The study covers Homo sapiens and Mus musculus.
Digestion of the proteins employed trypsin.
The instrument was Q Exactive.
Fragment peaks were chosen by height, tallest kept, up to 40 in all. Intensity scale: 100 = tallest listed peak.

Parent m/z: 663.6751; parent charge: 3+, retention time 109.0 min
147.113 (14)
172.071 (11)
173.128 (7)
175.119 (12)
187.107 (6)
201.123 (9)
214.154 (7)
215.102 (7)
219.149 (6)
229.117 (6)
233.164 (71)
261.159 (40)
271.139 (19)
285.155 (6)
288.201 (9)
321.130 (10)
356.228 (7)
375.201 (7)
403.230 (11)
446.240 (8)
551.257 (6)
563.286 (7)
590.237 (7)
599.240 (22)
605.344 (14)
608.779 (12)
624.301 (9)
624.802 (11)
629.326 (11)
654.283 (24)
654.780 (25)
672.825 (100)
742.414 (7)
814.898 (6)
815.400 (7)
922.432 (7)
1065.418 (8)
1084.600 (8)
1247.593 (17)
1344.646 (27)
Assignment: LFVGNLPPDITEEEMRK at M+1 (possible); or LFVGN[Deamidated]LPPDITEEEMRK (unlikely)
Labelled peaks, assuming the first: {"y11 2+": 672.825, "a2": 233.164, "b2": 261.159, "y11": 1344.646, "VGN internal": 271.139, "y10": 1247.593, "y1": 147.113, "GN internal": 172.071, "y10 2+ iso1": 624.802, "y10 2+": 624.301, "DI-CO internal": 201.123, "y14 2+ iso1": 815.400, "y7": 922.432, "y14 2+": 814.898, "DI internal": 229.117, "GNL internal": 285.155}